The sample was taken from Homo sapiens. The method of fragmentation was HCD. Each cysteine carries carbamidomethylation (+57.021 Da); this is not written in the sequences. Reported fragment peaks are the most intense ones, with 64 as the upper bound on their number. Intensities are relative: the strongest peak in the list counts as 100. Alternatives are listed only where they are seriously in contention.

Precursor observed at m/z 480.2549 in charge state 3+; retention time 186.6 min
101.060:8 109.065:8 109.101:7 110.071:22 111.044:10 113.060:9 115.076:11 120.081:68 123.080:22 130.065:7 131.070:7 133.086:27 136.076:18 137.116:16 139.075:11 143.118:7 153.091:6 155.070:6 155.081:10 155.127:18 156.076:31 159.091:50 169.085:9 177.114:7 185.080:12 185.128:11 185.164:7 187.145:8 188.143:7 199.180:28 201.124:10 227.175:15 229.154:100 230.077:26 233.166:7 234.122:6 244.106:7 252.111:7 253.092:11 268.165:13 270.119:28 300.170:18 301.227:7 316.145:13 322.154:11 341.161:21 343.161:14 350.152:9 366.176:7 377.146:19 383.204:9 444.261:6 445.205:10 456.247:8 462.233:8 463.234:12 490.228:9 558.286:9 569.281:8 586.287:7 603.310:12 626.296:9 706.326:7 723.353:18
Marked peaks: 120.081 is imm F, 159.091 is imm W, 156.076 is y1, 199.180 is a2, 270.119 is y2, 110.071 is imm H, 341.161 is PGW internal, 377.146 is DNF internal, 723.353 is y6, 227.175 is b2, 343.161 is LDN internal, 268.165 is IPG internal, 603.310 is b5, 253.092 is y2-17, 490.228 is LDNF internal, 383.204 is y3, 626.296 is y5, 456.247 is b4, 569.281 is y4, 586.287 is b5-17, 706.326 is y6-17, 366.176 is y3-17
Suggested sequence: LLDNFIPGWLNH
Confidence: high, 99%
Runners-up: none found
Mods: none; Formula: C69H99N17O17; Calculated mass: 1437.7405 Da; Matched intensity: 44%; Backbone bonds with an ion: 9 of 11; Residues whose order the peaks leave open: D3-N4